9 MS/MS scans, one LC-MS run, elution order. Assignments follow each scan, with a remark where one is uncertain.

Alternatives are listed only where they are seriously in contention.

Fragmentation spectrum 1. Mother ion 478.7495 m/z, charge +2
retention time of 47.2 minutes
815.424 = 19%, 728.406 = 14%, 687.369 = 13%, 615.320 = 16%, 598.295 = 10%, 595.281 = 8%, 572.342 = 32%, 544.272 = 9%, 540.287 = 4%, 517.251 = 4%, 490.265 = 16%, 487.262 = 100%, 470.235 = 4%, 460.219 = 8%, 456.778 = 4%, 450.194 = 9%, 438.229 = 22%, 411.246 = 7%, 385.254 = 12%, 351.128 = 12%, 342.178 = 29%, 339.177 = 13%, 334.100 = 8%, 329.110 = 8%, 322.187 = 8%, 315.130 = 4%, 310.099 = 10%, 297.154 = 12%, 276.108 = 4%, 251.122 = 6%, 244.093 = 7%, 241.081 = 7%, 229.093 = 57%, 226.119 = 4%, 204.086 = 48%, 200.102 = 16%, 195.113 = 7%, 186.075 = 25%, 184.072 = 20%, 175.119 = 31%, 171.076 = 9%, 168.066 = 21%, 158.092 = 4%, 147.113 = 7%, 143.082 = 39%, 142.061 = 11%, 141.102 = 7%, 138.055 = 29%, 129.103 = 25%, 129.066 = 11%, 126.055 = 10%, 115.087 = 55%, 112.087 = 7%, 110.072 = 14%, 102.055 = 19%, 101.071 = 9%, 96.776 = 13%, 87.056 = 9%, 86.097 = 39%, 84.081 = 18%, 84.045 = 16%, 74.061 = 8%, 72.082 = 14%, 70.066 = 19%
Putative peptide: [Carbamidomethyl]-GNLQPGTGR - 0.55
Measured neutral mass: 955.484 Da
Fragment annotation: [(487.262, "y(5)"), (229.093, "b(2)"), (86.097, "imm L/I"), (175.119, "y(1)"), (342.178, "b(3)"), (70.066, "imm P"), (615.320, "y(6)"), (84.045, "imm Q-NH3"), (728.406, "y(7)"), (598.295, "y(6)-NH3"), (101.071, "imm Q"), (87.056, "a(1)"), (74.061, "imm T"), (112.087, "imm R-NH3"), (158.092, "y(1)-NH3"), (470.235, "b(4)")]

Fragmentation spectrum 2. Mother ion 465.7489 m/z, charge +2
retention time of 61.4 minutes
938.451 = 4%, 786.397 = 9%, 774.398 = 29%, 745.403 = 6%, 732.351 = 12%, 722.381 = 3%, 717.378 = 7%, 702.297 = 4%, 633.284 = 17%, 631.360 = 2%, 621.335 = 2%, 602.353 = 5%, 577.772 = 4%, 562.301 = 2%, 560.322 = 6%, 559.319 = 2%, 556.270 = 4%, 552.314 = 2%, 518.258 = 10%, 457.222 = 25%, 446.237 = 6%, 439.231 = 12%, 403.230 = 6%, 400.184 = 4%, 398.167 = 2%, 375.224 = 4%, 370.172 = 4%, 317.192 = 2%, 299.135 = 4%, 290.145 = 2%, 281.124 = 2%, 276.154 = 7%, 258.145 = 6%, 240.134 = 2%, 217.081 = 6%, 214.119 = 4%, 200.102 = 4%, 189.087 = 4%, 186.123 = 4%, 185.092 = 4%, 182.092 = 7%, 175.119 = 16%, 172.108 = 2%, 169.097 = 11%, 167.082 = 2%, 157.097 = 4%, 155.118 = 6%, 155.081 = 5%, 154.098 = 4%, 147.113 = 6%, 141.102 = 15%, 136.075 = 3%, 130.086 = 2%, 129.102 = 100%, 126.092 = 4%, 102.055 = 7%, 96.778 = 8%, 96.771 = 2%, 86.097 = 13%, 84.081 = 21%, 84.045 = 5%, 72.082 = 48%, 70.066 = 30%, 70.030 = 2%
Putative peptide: [Carbamidomethyl]-VGDNLVEK - 0.85
Monoisotopic mass: 929.4818 Da; Measured neutral mass: 929.483 Da; Order not shown by the fragments: N4-L5
Fragment annotation: [(129.102, "a(1)"), (72.082, "imm V"), (774.398, "y(7)"), (84.081, "imm K-NH3"), (86.097, "imm L/I"), (102.055, "imm E"), (276.154, "y(2)"), (717.378, "y(6)"), (147.113, "y(1)"), (258.145, "y(2)-H2O"), (84.045, "imm E-H2O"), (602.353, "y(5)"), (400.184, "internal GDNL"), (157.097, "b(1)"), (186.123, "a(2)"), (214.119, "b(2)"), (556.270, "b(5)"), (375.224, "y(3)"), (130.086, "y(1)-NH3")]

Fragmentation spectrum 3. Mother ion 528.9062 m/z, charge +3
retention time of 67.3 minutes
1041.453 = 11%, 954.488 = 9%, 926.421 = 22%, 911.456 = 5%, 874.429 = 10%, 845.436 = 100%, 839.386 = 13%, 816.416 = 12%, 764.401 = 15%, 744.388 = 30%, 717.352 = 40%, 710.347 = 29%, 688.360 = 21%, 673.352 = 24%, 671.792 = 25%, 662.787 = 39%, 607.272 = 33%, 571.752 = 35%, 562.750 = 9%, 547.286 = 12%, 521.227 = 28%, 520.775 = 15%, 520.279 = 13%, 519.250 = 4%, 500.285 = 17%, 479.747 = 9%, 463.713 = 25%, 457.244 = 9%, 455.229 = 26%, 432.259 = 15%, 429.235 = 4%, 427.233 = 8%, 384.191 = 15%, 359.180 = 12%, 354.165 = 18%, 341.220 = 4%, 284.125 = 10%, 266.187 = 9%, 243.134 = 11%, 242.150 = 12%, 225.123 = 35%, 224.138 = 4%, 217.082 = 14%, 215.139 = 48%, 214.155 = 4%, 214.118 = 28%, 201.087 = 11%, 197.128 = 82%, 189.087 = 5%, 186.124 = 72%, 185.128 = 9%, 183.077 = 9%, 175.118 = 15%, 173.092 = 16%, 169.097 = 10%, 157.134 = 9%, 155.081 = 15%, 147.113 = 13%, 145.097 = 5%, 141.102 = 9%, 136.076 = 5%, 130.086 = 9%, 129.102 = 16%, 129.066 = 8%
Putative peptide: no peptide assigned
Measured neutral mass: 1583.697 Da

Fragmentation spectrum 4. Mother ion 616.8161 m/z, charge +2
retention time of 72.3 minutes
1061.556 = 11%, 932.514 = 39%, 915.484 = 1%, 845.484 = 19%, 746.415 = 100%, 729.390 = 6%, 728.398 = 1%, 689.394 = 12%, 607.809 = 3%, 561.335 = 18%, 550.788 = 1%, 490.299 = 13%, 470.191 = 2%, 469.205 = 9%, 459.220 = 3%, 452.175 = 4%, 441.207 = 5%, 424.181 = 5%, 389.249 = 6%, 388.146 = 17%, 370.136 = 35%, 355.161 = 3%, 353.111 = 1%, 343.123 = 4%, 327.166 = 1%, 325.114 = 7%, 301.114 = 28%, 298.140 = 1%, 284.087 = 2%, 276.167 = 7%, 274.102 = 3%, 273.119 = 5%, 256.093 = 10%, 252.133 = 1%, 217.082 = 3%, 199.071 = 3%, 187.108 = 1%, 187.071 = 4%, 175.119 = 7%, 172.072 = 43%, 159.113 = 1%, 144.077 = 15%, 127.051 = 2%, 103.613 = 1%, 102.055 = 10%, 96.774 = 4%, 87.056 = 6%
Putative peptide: [Carbamidomethyl]-GGESVGQATLTR - 0.70
Measured neutral mass: 1231.618 Da
Fragment annotation: [(746.415, "y(7)"), (172.072, "b(2)"), (932.514, "y(9)"), (370.136, "b(4)-H2O"), (301.114, "b(3)"), (845.484, "y(8)"), (561.335, "y(5)"), (388.146, "b(4)"), (144.077, "a(2)"), (490.299, "y(4)"), (689.394, "y(6)"), (1061.556, "y(10)"), (102.055, "imm E"), (256.093, "internal GES-H2O"), (469.205, "b(5)-H2O"), (276.167, "y(2)"), (175.119, "y(1)"), (729.390, "y(7)-NH3"), (389.249, "y(3)"), (87.056, "a(1)"), (273.119, "a(3)"), (187.071, "internal GE"), (199.071, "internal ES-H2O"), (274.102, "internal GES"), (217.082, "internal ES"), (607.809, "parent-H2O++"), (915.484, "y(9)-NH3"), (159.113, "internal SV-CO"), (550.788, "y(11)-H2O++"), (187.108, "internal SV"), (728.398, "y(7)-H2O")]

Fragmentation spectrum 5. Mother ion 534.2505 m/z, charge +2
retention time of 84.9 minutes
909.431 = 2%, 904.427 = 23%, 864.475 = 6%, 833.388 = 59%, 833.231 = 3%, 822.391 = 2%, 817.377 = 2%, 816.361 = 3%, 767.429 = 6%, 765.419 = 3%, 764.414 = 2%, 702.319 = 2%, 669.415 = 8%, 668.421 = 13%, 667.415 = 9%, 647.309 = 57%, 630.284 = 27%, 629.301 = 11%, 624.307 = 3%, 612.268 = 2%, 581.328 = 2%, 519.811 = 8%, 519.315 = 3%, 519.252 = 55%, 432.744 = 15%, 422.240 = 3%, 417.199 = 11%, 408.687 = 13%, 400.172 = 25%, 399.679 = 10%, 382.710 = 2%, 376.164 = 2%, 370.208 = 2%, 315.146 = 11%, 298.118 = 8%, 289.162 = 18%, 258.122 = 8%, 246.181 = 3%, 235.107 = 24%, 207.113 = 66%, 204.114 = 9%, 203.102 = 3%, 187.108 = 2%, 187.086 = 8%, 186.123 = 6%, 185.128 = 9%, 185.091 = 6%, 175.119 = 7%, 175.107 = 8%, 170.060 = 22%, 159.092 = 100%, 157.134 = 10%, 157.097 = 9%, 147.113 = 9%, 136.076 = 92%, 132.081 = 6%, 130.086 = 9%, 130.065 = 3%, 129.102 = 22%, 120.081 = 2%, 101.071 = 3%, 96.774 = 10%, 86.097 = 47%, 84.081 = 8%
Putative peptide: no peptide assigned
Measured neutral mass: 1066.486 Da

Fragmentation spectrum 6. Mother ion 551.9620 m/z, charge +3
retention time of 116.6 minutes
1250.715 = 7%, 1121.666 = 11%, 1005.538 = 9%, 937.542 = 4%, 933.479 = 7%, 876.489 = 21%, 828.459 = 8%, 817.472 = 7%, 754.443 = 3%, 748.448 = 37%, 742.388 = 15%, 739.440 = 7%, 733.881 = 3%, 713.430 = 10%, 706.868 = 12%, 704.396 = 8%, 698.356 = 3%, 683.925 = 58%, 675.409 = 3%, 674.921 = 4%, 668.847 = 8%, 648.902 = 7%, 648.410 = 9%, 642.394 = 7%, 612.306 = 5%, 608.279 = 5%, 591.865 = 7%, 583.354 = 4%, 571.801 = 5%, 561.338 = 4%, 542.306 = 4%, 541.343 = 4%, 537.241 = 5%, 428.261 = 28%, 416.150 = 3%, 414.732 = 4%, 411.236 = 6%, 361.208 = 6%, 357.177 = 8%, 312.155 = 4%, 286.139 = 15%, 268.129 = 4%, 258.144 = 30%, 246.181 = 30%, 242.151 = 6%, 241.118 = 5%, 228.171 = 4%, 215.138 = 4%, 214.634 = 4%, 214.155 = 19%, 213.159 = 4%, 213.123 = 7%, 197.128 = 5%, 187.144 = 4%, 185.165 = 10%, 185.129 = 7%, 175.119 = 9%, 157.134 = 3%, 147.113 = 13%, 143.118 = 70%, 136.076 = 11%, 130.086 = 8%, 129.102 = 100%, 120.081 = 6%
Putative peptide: [Carbamidomethyl]-IAGVNHEYATIPGVR - 0.70
Measured neutral mass: 1652.864 Da
Fragment annotation: [(143.118, "a(1)"), (428.261, "y(4)"), (876.489, "y(8)"), (214.155, "a(2)"), (742.388, "y(14)++"), (706.868, "y(13)++"), (136.076, "imm Y"), (713.430, "y(7)"), (175.119, "y(1)"), (1005.538, "y(9)"), (642.394, "y(6)"), (242.151, "b(2)"), (411.236, "y(4)-NH3"), (571.801, "y(10)++"), (541.343, "y(5)"), (214.634, "y(4)++"), (698.356, "y(13)-NH3++"), (733.881, "y(14)-NH3++")]

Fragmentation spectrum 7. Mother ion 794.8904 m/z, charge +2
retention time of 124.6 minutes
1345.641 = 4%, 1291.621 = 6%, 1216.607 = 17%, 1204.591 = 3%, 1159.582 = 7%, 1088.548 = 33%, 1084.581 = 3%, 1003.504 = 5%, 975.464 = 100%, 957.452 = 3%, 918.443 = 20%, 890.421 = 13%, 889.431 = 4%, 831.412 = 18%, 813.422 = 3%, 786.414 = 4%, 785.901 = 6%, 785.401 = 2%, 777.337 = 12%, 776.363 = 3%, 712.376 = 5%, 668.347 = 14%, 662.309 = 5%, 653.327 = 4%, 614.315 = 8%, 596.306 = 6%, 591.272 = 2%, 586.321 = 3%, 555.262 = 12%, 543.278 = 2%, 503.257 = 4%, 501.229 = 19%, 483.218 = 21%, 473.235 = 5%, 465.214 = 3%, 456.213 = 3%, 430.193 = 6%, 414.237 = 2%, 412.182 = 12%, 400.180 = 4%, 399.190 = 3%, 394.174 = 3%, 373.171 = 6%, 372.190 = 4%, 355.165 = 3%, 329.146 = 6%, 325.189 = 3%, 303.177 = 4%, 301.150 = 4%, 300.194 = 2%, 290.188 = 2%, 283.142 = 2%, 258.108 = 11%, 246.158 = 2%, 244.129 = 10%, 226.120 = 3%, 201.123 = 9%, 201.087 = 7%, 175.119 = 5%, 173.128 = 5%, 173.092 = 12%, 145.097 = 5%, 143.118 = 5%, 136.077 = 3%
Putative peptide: TAAEGAVGS[Formyl]YIHTGAR - 0.55; TAAEGAVGSYIHT[Formyl]GAR - 0.30
Same sequence; the site is what is uncertain.
Measured neutral mass: 1587.766 Da
Fragment annotation under the best match: [(1088.548, "y(10)"), (483.218, "b(6)-H2O"), (501.229, "b(6)"), (1216.607, "y(12)"), (412.182, "b(5)-H2O"), (173.092, "b(2)"), (258.108, "internal AEG"), (244.129, "b(3)"), (1159.582, "y(11)"), (329.146, "internal AAEG"), (373.171, "b(4)"), (430.193, "b(5)"), (175.119, "y(1)"), (473.235, "a(6)"), (145.097, "a(2)"), (303.177, "y(3)"), (1345.641, "y(13)"), (136.077, "imm Y"), (226.120, "b(3)-H2O"), (355.165, "b(4)-H2O"), (246.158, "y(2)")]

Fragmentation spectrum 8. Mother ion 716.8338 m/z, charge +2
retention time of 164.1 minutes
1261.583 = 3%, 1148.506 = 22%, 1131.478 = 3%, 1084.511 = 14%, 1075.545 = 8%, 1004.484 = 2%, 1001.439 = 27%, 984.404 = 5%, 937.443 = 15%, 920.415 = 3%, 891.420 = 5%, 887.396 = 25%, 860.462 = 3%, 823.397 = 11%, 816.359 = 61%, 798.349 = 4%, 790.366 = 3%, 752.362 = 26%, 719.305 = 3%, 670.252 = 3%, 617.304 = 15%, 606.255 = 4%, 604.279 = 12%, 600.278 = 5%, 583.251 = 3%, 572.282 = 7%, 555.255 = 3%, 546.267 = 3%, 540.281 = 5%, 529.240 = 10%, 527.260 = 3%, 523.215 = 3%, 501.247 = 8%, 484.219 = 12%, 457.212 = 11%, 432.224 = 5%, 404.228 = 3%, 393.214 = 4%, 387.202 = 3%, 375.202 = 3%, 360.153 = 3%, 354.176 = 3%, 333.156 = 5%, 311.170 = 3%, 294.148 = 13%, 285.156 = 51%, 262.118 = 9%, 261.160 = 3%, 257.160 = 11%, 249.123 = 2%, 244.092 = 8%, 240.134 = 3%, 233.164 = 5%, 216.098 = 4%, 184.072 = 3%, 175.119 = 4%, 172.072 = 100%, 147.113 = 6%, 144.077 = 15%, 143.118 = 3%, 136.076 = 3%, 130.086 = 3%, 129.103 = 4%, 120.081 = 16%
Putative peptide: [Carbamidomethyl]-GGLFNAPDFYM[Oxidation]K - 0.70
Measured neutral mass: 1431.653 Da
Fragment annotation: [(172.072, "b(2)"), (816.359, "y(6)"), (285.156, "b(3)"), (1001.439, "y(8)"), (752.362, "y(6)-CH4SO"), (887.396, "y(7)"), (1148.506, "y(9)"), (120.081, "imm F"), (144.077, "a(2)"), (937.443, "y(8)-CH4SO"), (617.304, "b(6)"), (1084.511, "y(9)-CH4SO"), (294.148, "y(2)"), (604.279, "y(4)"), (257.160, "a(3)"), (457.212, "y(3)"), (823.397, "y(7)-CH4SO"), (529.240, "b(5)-NH3"), (262.118, "internal FN"), (147.113, "y(1)"), (432.224, "b(4)"), (333.156, "internal FNA"), (540.281, "y(4)-CH4SO"), (984.404, "y(8)-NH3"), (600.278, "b(6)-NH3"), (233.164, "internal LF-CO"), (129.103, "y(1)-H2O"), (393.214, "y(3)-CH4SO"), (798.349, "y(6)-H2O"), (670.252, "internal PDFYM[Oxidation]"), (261.160, "internal LF"), (1131.478, "y(9)-NH3"), (130.086, "y(1)-NH3"), (360.153, "internal PDF"), (523.215, "internal PDFY"), (546.267, "b(5)"), (375.202, "internal LFN"), (719.305, "y(5)"), (1261.583, "y(10)"), (404.228, "a(4)"), (136.076, "imm Y")]

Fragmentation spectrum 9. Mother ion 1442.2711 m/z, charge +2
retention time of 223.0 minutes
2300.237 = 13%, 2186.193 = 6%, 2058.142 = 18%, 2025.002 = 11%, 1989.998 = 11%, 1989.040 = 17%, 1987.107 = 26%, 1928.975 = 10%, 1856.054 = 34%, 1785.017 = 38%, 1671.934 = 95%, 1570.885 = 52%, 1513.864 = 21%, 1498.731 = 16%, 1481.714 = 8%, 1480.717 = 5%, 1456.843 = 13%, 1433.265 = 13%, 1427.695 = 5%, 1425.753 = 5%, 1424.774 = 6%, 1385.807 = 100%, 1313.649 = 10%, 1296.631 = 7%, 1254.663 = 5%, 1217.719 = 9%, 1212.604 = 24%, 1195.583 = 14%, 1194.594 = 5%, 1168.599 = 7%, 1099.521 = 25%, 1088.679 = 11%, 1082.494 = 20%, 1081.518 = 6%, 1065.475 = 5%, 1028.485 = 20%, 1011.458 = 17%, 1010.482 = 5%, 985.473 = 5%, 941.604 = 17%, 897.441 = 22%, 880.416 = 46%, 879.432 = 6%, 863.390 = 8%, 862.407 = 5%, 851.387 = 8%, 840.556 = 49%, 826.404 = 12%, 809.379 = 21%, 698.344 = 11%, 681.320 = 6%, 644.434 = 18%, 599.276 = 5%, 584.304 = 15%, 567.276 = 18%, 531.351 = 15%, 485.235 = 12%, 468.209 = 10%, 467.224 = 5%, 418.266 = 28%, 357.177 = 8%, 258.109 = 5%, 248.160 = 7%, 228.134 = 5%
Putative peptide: unknown
Measured neutral mass: 2882.528 Da

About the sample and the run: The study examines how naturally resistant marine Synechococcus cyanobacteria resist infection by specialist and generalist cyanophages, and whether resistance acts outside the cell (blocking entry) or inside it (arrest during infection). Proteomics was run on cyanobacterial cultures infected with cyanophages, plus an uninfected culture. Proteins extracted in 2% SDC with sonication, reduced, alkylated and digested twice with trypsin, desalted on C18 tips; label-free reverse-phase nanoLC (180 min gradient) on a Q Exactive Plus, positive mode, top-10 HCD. The sample was digested using trypsin. Which fragmentation method? HCD.